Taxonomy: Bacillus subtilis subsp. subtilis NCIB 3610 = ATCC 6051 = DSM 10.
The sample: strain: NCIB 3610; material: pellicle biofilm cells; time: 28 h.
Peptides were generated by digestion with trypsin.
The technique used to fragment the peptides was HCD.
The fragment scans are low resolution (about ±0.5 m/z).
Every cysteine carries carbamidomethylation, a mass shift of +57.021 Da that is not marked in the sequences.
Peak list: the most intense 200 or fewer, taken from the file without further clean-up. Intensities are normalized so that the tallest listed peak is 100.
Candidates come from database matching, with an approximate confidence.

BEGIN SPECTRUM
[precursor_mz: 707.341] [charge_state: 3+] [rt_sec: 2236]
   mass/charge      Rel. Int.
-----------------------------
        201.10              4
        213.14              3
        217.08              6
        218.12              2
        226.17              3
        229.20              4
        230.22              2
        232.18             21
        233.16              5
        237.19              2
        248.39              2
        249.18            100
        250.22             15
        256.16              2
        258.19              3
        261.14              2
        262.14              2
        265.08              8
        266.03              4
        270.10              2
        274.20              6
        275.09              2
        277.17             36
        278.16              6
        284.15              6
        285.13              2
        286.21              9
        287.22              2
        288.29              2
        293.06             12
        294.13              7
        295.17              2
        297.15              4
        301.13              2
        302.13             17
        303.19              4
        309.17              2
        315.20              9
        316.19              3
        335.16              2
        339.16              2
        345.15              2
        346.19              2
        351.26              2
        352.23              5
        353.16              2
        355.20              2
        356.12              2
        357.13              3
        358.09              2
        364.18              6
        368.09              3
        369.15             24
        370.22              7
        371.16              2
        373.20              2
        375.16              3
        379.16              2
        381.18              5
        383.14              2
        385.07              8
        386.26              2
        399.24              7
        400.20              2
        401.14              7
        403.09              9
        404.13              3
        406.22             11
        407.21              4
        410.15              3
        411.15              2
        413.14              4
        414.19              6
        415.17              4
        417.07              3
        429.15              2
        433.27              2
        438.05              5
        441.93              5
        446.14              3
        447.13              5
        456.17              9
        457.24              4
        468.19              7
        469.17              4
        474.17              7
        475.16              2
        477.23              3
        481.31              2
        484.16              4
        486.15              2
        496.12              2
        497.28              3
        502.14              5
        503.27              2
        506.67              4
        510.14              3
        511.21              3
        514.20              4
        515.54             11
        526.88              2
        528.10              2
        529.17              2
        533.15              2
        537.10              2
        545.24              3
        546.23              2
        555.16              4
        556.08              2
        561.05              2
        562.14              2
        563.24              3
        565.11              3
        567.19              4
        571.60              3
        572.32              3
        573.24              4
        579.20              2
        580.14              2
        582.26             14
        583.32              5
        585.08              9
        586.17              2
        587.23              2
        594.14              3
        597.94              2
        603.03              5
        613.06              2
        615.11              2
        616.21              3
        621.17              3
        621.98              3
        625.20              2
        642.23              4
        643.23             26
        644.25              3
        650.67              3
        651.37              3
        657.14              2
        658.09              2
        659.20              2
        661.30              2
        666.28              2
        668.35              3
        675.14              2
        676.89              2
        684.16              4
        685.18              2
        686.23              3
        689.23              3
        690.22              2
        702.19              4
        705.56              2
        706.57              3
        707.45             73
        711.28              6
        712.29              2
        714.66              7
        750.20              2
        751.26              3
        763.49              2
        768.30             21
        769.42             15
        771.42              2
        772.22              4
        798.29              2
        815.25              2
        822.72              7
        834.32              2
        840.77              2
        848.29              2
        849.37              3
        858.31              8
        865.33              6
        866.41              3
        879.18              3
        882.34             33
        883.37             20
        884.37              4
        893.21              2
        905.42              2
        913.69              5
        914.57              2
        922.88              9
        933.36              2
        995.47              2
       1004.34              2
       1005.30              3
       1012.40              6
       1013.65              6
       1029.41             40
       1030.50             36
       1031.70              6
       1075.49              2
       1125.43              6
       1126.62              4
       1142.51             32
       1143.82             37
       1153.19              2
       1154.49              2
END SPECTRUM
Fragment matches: 232.18 = y_2 | 369.15 = y_3 | 468.19 = y_4 | 582.26 = y_5 | 711.28 = y_6 | 768.30 = y_7 | 882.34 = y_8 | 1029.41 = y_9 | 1142.51 = y_10 | 858.31 = y_16++ | 922.88 = y_17++ | 277.17 = b_2 | 406.22 = b_3 | 477.23 = b_4 | 249.18 = a_2 | 370.22 = y_3 isotope | 407.21 = b_3 isotope | 583.32 = y_5 isotope | 712.29 = y_6 isotope | 883.37 = y_8 isotope
Candidates:
* LYEATDGEVLFNGENVHGR (prob. 0.99)
PTMs: none; Molecular formula: C92H138N26O32; Taxon: Bacillus subtilis; Measured neutral mass: 2119.001 Da